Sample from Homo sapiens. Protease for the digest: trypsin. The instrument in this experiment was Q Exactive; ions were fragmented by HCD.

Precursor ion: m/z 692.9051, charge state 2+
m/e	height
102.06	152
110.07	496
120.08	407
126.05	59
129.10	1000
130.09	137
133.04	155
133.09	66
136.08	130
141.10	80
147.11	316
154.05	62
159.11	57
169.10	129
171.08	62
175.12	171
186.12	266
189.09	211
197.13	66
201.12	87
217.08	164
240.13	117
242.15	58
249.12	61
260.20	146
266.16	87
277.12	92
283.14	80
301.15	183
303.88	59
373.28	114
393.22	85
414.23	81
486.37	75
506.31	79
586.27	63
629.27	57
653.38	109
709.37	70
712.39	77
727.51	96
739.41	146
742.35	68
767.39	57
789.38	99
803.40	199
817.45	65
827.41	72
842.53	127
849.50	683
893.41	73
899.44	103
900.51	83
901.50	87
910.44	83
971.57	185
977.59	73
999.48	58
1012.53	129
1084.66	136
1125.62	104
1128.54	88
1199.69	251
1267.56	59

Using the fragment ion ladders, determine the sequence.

The 2+ precursor at m/z 692.9051 corresponds to a neutral mass of 1383.796 Da.

For the y series, read from the C-terminus and start from water plus a proton (19.018):
y1 147.11: +128.09 = K
y2 260.20: +113.09 = L/I
y3 373.28: +113.08 = L/I
y4 486.37: +113.09 = L/I
y6 727.51: +241.14 = a gap, perhaps L/I + Q
y7 842.53: +115.02 = D
y8 971.57: +129.04 = E
y9 1084.66: +113.09 = L/I
y10 1199.69: +115.03 = D
Between the last y ion and the whole peptide (MH+): 185.11 = a gap, perhaps G + K

b ions read from the N-terminal end; the starting point is a proton (1.007):
b2 186.12: +185.11 = a gap, perhaps G + K
b3 301.15: +115.03 = D
b4 414.23: +113.08 = L/I
b(n) 899.44: +485.21 = a stretch that the mass alone does not identify
b(n) 1012.53: +113.09 = L/I
b(n) 1125.62: +113.09 = L/I
Going from the last b ion to the whole peptide (MH+ minus water): 241.17 = a gap, perhaps K + L/I

These singly charged ions give only part of the sequence: [185.11]DLED[241.14]LLLK. Read L as L or I.

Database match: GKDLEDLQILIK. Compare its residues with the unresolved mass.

GK accounts for the 185.11 gap (calc. 185.116).
LQ accounts for the 241.14 gap (calc. 241.143).
Its calculated mass is 1383.797 Da, and the precursor gives 1383.796.

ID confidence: 99%
Peaks accounted for: 147.11 = y1, 260.20 = y2, 373.28 = y3, 486.37 = y4, 727.51 = y6, 842.53 = y7, 971.57 = y8, 1084.66 = y9, 1199.69 = y10, 186.12 = b2, 301.15 = b3, 414.23 = b4, 899.44 = b8, 1012.53 = b9, 1125.62 = b10, 129.10 = y1-H2O, 130.09 = y1-NH3, 169.10 = b2-NH3, 283.14 = b3-H2O, 102.06 = imm. E